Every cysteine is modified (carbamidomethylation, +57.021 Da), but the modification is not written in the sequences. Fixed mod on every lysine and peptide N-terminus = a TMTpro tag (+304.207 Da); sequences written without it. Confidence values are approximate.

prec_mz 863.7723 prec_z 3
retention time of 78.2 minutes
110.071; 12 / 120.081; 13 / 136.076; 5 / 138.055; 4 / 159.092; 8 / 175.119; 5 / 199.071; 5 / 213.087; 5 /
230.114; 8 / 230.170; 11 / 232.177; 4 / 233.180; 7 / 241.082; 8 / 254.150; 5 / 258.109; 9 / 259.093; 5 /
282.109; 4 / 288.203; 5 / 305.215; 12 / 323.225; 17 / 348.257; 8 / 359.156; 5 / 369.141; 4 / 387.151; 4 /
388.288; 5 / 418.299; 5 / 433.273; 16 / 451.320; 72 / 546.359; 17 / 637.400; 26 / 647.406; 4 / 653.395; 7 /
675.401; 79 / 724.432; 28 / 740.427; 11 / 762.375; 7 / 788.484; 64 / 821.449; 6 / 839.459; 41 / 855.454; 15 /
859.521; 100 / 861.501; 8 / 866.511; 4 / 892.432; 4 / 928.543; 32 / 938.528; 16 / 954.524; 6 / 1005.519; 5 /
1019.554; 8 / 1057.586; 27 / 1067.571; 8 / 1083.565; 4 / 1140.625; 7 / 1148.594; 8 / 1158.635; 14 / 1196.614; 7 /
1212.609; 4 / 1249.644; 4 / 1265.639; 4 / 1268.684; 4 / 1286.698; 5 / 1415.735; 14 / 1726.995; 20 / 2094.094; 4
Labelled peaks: no assignments
Interpretation: no reliable match
Precursor neutral mass: 2588.295 Da

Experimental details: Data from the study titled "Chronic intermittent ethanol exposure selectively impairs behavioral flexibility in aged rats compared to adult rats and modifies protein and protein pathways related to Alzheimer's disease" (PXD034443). This sample is of Rattus norvegicus origin. Conditions of this sample: material: hippocampus; time: aged (70 weeks old at start); tmt mix: ethanol gavage and water gavage rats; fraction: 15. Proteins were subjected to digestion with trypsin. The data come from Q Exactive HF.